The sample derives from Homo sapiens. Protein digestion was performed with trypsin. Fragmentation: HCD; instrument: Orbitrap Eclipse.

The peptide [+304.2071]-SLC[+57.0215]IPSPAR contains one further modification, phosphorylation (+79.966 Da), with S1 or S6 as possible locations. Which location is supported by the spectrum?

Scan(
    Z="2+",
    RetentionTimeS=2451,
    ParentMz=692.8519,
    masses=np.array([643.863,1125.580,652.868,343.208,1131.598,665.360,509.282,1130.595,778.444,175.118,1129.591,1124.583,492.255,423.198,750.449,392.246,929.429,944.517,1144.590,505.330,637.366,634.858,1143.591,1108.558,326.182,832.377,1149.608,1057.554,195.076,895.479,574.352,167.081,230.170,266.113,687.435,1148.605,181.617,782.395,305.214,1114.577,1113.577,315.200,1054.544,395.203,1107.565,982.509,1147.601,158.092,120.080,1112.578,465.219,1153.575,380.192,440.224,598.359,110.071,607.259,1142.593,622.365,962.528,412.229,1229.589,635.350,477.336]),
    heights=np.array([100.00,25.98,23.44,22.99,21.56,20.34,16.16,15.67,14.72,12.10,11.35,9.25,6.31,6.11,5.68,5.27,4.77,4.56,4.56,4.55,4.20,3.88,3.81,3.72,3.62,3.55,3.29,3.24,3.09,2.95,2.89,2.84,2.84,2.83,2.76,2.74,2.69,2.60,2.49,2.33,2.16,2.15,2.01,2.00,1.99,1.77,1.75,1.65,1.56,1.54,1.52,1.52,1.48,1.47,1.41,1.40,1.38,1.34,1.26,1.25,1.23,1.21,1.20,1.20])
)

The evidence from b1 at 392.246, b3 at 665.360 and b4 at 778.444 fits S6 and not S1. The modification is placed on S6, which gives [+304.2071]-SLC[+57.0215]IPS[+79.9663]PAR.

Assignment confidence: very strong
Peaks accounted for: 643.863 precursor-H3PO4++; 343.208 y3; 665.360 b3; 509.282 y5-H3PO4; 778.444 b4; 175.118 y1; 750.449 a4; 392.246 b1; 944.517 b6-H3PO4; 505.330 b2; 637.366 a3; 326.182 y3-NH3; 895.479 y8-H3PO4; 782.395 y7-H3PO4; 305.214 cleaved tag; 158.092 y1-NH3; 607.259 y5; 622.365 y6-H3PO4; 412.229 y4-H3PO4; 477.336 a2